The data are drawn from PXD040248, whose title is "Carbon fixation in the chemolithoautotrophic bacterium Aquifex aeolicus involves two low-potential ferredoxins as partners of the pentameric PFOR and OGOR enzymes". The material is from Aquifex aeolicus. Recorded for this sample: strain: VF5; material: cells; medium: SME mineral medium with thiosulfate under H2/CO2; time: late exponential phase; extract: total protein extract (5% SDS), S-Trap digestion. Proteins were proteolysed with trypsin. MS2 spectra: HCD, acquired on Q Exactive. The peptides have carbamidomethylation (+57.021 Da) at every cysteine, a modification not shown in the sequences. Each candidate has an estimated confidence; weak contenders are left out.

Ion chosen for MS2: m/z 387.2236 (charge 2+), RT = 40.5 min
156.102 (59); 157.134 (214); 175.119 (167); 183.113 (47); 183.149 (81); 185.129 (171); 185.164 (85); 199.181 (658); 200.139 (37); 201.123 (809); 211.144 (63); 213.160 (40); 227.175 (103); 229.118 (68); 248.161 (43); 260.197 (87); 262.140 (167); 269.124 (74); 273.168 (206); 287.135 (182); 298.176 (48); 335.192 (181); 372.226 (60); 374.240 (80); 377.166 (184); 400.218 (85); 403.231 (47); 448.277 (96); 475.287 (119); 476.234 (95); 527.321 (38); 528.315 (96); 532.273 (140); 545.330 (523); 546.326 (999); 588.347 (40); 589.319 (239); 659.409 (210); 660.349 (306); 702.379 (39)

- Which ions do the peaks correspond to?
  262.140 is y2+, 377.166 is y3+, 476.234 is y4+, 589.319 is y5+, 660.349 is y6+, 185.129 is b2+, 157.134 is a2+

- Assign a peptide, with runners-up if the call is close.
  IALVDDK (confidence 0.95)
Further peaks fit a co-eluting peptide: LIATNLK [z=2] - 227.175 is b2+, 260.197 is y2+, 374.240 is y3+, 475.287 is y4+, 546.326 is y5+, 659.409 is y6+